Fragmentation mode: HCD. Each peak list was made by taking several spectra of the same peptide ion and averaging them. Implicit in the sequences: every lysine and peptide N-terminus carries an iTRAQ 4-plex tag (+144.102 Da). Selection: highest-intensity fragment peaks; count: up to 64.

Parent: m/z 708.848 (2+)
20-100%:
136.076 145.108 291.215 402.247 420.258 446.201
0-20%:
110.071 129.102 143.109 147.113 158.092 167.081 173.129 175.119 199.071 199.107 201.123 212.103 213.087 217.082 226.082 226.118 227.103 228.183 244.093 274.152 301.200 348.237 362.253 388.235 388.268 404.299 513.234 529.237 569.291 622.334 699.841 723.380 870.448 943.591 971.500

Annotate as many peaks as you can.
y1 +K (291.215); y2 +E (420.258); y3 +W[Oxidation] (622.334); y4 +T (723.380); y5 +F (870.448); y6 +T (971.500); b1 +E (274.152); b3 +GD (446.201); y2-18 (402.247); b4-18 (529.237); precursor-18^2 (699.841); internal DT-18 (199.071); internal DT (217.082); intact tag (145.108)

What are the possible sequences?
1) EGDTFTW[Oxidation]EK	high, 99%

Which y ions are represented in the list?
y1, y2, y3, y4, y5 and y6.

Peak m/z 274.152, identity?
m/z 274.152 is labelled b1, which refers to the first residue (E), charge 1+.